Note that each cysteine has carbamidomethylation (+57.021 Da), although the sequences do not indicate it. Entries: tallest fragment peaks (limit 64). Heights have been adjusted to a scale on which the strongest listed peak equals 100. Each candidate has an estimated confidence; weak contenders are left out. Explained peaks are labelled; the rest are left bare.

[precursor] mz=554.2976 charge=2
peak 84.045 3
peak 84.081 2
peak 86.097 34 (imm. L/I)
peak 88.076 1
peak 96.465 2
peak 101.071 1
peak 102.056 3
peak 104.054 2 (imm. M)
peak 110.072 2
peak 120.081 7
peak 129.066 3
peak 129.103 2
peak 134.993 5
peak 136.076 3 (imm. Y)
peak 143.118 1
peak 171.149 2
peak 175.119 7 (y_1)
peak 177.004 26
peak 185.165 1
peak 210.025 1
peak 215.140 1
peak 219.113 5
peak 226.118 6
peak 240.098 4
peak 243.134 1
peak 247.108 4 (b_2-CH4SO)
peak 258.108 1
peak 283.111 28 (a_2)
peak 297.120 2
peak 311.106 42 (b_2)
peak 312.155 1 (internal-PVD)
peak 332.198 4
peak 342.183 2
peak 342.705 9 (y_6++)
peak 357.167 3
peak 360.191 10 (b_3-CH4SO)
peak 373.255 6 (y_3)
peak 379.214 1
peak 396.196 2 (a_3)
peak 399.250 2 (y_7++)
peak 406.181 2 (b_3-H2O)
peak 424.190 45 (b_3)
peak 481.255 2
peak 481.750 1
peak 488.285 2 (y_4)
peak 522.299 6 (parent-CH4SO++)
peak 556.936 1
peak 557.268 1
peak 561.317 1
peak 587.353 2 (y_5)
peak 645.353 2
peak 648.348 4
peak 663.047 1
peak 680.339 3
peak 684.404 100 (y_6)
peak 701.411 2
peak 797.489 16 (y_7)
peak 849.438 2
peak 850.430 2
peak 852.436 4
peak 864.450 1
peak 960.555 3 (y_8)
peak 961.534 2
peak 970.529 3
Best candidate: M[+15.9949]YIPVDVVR
Posterior probability: 0.99
Monoisotopic mass: 1106.5794 Da | Protein: Col-46 (WBGene00112425, A0A2A6CC04) | Position in protein: 501-509 | Taxon: Pristionchus pacificus | Measured neutral mass: 1106.581 Da | Residues whose order the peaks leave open: none

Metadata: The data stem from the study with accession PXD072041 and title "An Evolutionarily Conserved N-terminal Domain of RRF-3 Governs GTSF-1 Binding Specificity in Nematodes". Species in the dataset: Caenorhabditis briggsae and Pristionchus pacificus. Gravid adult lysate immunoprecipitation; short SDS-PAGE run, in-gel trypsin digestion, StageTip desalting; nano-LC C18 94 min gradient on Q Exactive Plus, top 10 data-dependent acquisition, label-free quantification with MaxQuant. Recorded for this sample: material: whole animals (gravid adults); genotype: wild type; treatment: IgG control (rabbit IgG); time: adult; extract: immunoprecipitation. The proteins had been digested by trypsin. MS instrument: Q Exactive Plus | fragmentation: HCD.